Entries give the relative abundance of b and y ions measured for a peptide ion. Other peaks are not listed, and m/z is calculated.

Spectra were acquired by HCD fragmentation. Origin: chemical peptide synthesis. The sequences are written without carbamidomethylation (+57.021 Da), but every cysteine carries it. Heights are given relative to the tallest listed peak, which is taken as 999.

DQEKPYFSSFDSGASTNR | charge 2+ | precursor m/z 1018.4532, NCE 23
244.093   272 b2
373.135   545 b3
501.230   91 b4
692.332   363 y7
832.389   272 y15^2+
896.910   91 y16^2+
960.940   363 y17^2+
1128.492   182 y11
1275.560   91 y12
1344.574   91 b11
1535.676   999 y14

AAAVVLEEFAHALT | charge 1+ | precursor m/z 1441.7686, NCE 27
313.187   30 b4
412.255   60 b5
441.246   190 y4
512.283   70 y5
525.340   40 b6
654.382   60 b7
659.351   100 y6
783.425   120 b8
788.394   70 y7
917.436   70 y8
930.493   210 b9
1001.530   230 b10
1030.520   50 y9
1129.589   40 y10
1138.589   579 b11
1209.626   999 b12
1299.694   30 y12
1322.710   939 b13

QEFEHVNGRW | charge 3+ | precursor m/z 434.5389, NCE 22
205.097   190 y1
258.108   30 b2
316.169   30 y5^2+
384.699   280 y6^2+
418.220   70 y3
449.220   370 y7^2+
522.754   999 y8^2+
532.263   250 y4
587.275   150 y9^2+
631.331   120 y5
671.278   30 b5
768.390   30 y6

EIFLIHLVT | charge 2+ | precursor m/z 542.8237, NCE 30
110.071   200 imm(H)
120.066   989 y1
219.134   130 y2
243.134   729 b2
348.226   440 y6^2+
390.202   220 b3
421.760   100 y7^2+
469.277   819 y4
582.361   529 y5
695.445   490 y6
753.429   140 b6
842.513   999 y7
866.513   210 b7

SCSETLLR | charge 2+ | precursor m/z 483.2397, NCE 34
175.119   140 y1
248.070   170 b2
288.203   80 y2
335.102   20 b3
401.287   70 y3
439.724   30 y7^2+
502.335   260 y4
631.377   190 y5
718.409   999 y6
878.440   30 y7

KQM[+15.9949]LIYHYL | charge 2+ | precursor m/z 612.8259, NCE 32
257.161   50 b2
295.165   480 y2
404.196   40 b3
432.224   400 y3
465.747   689 b7^2+
517.280   90 b4
547.279   150 b8^2+
595.287   270 y4
630.364   180 b5
708.372   130 y5
793.428   999 b6
821.456   100 y6
930.487   300 b7
968.491   130 y7
1096.550   70 y8

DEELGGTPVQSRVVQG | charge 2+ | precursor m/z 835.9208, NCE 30
204.098   100 y2
245.077   420 b2
374.119   579 b3
485.277   60 y9^2+
487.203   110 b4
645.368   90 y6
702.294   90 b7
773.426   140 y7
872.495   50 y8
969.548   999 y9
1070.595   80 y10
1127.617   170 y11
1184.638   370 y12
1297.722   80 y13
1467.744   80 b14